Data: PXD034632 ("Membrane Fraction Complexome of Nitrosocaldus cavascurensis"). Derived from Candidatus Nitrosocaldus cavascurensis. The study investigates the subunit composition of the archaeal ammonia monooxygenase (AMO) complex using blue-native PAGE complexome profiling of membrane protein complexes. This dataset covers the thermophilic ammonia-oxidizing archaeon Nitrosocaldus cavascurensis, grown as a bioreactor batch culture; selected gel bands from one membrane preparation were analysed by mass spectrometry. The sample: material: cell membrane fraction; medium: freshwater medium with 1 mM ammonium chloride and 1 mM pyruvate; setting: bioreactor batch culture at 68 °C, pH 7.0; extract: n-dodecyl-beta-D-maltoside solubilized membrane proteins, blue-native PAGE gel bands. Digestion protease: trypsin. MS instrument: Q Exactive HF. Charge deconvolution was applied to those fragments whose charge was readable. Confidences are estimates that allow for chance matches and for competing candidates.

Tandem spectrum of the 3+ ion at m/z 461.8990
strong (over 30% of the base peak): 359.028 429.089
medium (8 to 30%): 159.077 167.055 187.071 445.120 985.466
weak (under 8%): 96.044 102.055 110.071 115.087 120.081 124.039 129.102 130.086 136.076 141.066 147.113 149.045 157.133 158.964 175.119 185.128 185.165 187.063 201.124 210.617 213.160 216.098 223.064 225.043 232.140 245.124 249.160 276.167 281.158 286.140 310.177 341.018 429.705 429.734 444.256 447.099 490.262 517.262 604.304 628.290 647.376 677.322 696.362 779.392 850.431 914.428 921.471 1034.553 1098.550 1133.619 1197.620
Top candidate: GEVIAAM[Oxidation]KEEYK
Confidence in the match: very strong
Error: +0.0 ppm
Share of listed intensity explained: 25%
Cleavages seen: 7 of 11
Source protein: ABC-type nitrate/sulfonate/bicarbonate transport system, ATPase component (NCAV_1206, A0A2K5ARU5)
Residues: 247-258
Species: Candidatus Nitrosocaldus
Observed mass: 1382.675 Da
Residues the ladder does not order: G1-E2, A6-M7, K8-E10
Assigned peaks:
imm(E): 102.055
y1-H2O: 129.102
y1-NH3: 130.086
imm(Y): 136.076
y1: 147.113
a2: 159.077
b2: 187.071
b3: 286.140
y2: 310.177
y5: 696.362
y6-CH4SO: 779.392
y7-CH4SO: 850.431
y7: 914.428
y8-CH4SO: 921.471
y8: 985.466
y9-CH4SO: 1034.553
y9: 1098.550
y10-CH4SO: 1133.619
y10: 1197.620